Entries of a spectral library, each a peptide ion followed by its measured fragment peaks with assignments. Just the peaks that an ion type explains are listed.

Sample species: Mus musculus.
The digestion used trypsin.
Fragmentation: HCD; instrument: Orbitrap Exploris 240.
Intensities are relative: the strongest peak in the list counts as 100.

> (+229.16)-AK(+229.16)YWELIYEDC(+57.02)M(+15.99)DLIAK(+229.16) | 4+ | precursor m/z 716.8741
133.04; 9% (Imm-C(cam))
136.07; 30% (Imm-Y)
159.09; 9% (Imm-W)
230.17; 26% (tag ion)
263.07; 6% (internal-M(+15.99)D)
293.11; 5% (internal-YE)
376.27; 33% (y1)
411.26; 7% (b3²⁺)
423.09; 10% (internal-DC(+57.02)M(+15.99))
447.31; 100% (y2)
504.30; 8% (b4²⁺)
538.12; 6% (internal-DC(+57.02)M(+15.99)D)
560.39; 59% (y3)
568.82; 57% (b5²⁺)
625.36; 96% (b6²⁺)
681.90; 83% (b7²⁺)
763.43; 24% (b8²⁺)
788.50; 10% (y5)
827.95; 14% (b9²⁺)
876.46; 6% (b10-H2O²⁺)
885.46; 23% (b10²⁺)
1136.63; 10% (b5)
1249.72; 8% (b6)
1362.80; 7% (b7)
Est. probability: 99%

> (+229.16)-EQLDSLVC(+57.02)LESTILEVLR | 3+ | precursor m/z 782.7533
133.04; 28% (Imm-C(cam))
175.12; 25% (y1)
243.13; 12% (internal-LE)
246.12; 28% (internal-C(+57.02)L-CO)
260.10; 7% (internal-VC(+57.02))
271.17; 6% (y2-NH3)
274.12; 7% (internal-C(+57.02)L)
288.20; 14% (y2)
359.21; 6% (b1)
387.26; 16% (y3)
403.16; 8% (internal-C(+57.02)LE)
487.26; 21% (b2)
516.31; 16% (y4)
600.35; 18% (b3)
629.39; 37% (y5)
715.37; 63% (b4)
742.47; 19% (y6)
774.41; 7% (a5)
784.39; 40% (b5-H2O)
802.40; 100% (b5)
843.52; 18% (y7)
887.49; 22% (a6)
897.47; 20% (b6-H2O)
915.48; 86% (b6)
930.55; 44% (y8)
1014.55; 49% (b7)
1041.58; 8% (y9-H2O)
1059.59; 48% (y9)
1172.67; 19% (y10)
1332.70; 21% (y11)
1333.70; 21% (y11 M+1)
1431.77; 8% (y12)
Est. probability: 99%

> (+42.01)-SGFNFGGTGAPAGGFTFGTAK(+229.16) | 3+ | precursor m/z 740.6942
120.08; 100% (Imm-F)
141.10; 7% (internal-AP-CO)
169.06; 7% (b2-H2O)
169.09; 6% (internal-AP)
177.10; 18% (internal-GF-CO)
205.09; 8% (internal-GF)
221.13; 9% (internal-FT-CO)
226.12; 6% (internal-GAP)
230.17; 12% (tag ion)
234.12; 5% (internal-FN-CO)
249.12; 4% (internal-FT)
262.11; 13% (internal-FN)
283.14; 8% (internal-PAGG)
306.14; 12% (a3)
319.14; 11% (internal-GFN)
334.13; 12% (b3)
376.27; 24% (y1)
430.17; 5% (b4-H2O)
430.20; 3% (internal-PAGGF)
447.31; 22% (y2)
448.17; 6% (b4)
548.35; 15% (y3)
587.36; 10% (y4-H2O)
595.24; 10% (b5)
605.37; 50% (y4)
734.43; 5% (y5-H2O)
752.44; 23% (y5)
835.47; 4% (y6-H2O)
853.48; 15% (y6)
1000.55; 3% (y7)
1096.58; 3% (y9-H2O)
1114.59; 5% (y9)
1282.68; 4% (y11)
Est. probability: 99%

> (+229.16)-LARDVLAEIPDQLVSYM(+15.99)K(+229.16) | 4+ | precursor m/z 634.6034
136.07; 24% (Imm-Y)
213.08; 26% (internal-PD)
230.17; 20% (tag ion)
341.14; 37% (internal-PDQ)
376.27; 38% (y1)
459.31; 36% (y2-CH4SO)
484.80; 9% (b7²⁺)
485.30; 11% (b7²⁺ M+1)
523.30; 30% (y2)
549.32; 100% (b8²⁺)
605.86; 68% (b9²⁺)
606.36; 87% (b9²⁺ M+1)
622.37; 19% (y3-CH4SO)
686.36; 11% (y3)
709.40; 65% (y4-CH4SO)
711.90; 64% (b11²⁺)
712.40; 83% (b11²⁺ M+1)
773.39; 26% (y4)
775.93; 25% (b12²⁺)
776.43; 34% (b12²⁺ M+1)
808.46; 13% (y5-CH4SO)
872.46; 6% (y5)
1069.64; 6% (a8)
1097.63; 45% (b8)
1182.72; 9% (a9)
1183.73; 11% (a9 M+1)
1210.71; 17% (b9)
1211.72; 23% (b9 M+1)
1422.79; 8% (b11)
1423.79; 10% (b11 M+1)
Est. probability: 99%

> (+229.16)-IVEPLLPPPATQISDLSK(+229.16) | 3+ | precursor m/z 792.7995
230.17; 63% (tag ion)
343.25; 21% (b1)
363.20; 12% (internal-PPPA)
376.27; 34% (y1)
442.31; 26% (b2)
463.30; 28% (y2)
571.36; 87% (b3)
576.38; 27% (y3)
668.41; 32% (b4)
691.41; 17% (y4)
693.38; 48% (y11²⁺)
741.91; 17% (y12²⁺)
753.49; 27% (a5)
778.44; 51% (y5)
781.49; 100% (b5)
866.58; 20% (a6)
891.52; 31% (y6)
894.57; 72% (b6)
1019.58; 10% (y7)
1120.62; 10% (y8)
1288.71; 21% (y10)
1385.77; 11% (y11)
Est. probability: 99%